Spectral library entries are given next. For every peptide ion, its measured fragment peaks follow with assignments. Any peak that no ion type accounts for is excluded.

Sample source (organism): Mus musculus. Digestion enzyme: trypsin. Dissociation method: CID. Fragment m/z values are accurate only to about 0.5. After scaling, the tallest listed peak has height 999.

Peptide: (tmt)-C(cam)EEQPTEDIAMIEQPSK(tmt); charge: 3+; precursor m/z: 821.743
376.31	31	y1
560.35	652	y3
561.28	183	y3 iso1
609.81	37	b8^2
666.52	187	b9^2
671.35	27	y4-17
688.35	122	y4
689.31	47	y4 iso1
702.01	999	b10^2
767.61	492	b11^2
776.16	71	b4
777.17	34	b4 iso1
795.91	137	y12^2
799.31	58	y5-18
817.32	51	y5
888.68	264	b13^2
908.55	21	y14^2
930.36	31	y6
931.19	15	y6 iso1
1218.52	17	b8
1331.49	29	b9
1402.55	37	b10
1403.49	39	b10 iso1
1533.60	33	b11
1534.54	39	b11 iso1
ID confidence: almost certain, 99%